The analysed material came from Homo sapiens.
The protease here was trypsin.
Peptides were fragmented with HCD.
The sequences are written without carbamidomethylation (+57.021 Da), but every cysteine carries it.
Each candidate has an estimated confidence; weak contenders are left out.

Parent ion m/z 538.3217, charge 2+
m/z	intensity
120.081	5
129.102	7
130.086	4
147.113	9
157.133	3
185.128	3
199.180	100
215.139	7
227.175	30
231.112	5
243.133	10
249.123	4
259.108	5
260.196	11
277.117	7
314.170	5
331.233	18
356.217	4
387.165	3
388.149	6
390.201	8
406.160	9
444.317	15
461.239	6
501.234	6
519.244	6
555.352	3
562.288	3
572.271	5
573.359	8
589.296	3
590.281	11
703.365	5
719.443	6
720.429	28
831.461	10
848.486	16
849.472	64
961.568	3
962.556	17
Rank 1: LLEFQ[Deamidated]LALK (prob. 0.99)
Modified residues: deamidation on Q5 | Molecular formula: C52H86N10O14 | Matched intensity: 85% | Protein's organism: Homo sapiens | Residues the ladder does not order: none
Peak annotations:
120.081,Imm-F
129.102,y(1)-H2O
130.086,y(1)-NH3
147.113,y(1)
157.133,internal-LA-CO
185.128,internal-LA
199.180,a(2)
215.139,internal-LE-CO
227.175,b(2)
243.133,internal-LE
249.123,internal-EF-CO
259.108,internal-EF-H2O
260.196,y(2)
277.117,internal-EF
314.170,internal-Q[Deamidated]LA
331.233,y(3)
356.217,b(3)
388.149,internal-EFQ[Deamidated]-H2O
390.201,internal-LEF
406.160,internal-EFQ[Deamidated]
444.317,y(4)
461.239,internal-FQ[Deamidated]LA
519.244,internal-LEFQ[Deamidated]
573.359,y(5)
720.429,y(6)
831.461,y(7)-H2O
849.472,y(7)
962.556,y(8)